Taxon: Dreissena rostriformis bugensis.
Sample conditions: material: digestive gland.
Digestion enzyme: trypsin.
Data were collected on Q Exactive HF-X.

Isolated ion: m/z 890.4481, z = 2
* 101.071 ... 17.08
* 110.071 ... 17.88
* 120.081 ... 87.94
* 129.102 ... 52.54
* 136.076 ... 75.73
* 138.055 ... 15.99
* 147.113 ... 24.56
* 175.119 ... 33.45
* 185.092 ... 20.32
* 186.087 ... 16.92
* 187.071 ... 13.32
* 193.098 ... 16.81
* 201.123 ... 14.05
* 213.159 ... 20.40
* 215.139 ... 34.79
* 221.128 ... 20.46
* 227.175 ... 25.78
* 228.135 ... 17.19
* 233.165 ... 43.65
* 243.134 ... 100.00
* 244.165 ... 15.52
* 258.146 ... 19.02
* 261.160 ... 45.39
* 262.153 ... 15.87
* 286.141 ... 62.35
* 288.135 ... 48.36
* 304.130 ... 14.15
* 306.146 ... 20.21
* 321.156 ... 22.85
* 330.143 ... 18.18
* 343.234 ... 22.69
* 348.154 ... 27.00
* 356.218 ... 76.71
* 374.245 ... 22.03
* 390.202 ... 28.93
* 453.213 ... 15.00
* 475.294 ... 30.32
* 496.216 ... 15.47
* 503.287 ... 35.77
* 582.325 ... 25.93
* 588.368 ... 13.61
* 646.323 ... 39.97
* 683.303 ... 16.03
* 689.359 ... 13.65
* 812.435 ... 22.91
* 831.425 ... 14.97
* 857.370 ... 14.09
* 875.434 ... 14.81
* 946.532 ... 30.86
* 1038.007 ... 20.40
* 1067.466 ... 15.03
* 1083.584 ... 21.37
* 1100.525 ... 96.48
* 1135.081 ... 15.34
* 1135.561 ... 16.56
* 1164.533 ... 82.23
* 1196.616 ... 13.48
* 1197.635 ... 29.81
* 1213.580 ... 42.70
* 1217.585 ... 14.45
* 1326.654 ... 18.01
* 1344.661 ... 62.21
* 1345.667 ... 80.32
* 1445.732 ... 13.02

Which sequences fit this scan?
LELFLPEEYPM[Oxidation]SAPK (99%)

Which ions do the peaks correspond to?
[(120.081, "immonium F"), (129.102, "y1-H2O"), (136.076, "immonium Y"), (147.113, "y1"), (215.139, "a2"), (243.134, "b2"), (244.165, "y2"), (356.218, "b3"), (374.245, "int(LFL)"), (390.202, "int(ELF)"), (475.294, "a4"), (503.287, "b4"), (582.325, "y6-CH4SO"), (646.323, "y6"), (1067.466, "y9"), (1100.525, "y10-CH4SO"), (1164.533, "y10")]

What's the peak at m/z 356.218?
The peak at m/z 356.218 belongs to b3, i.e. the first 3 residues (LEL), charge 1+.

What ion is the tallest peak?
The peak at m/z 243.134 belongs to b2, i.e. the first 2 residues (LE), charge 1+.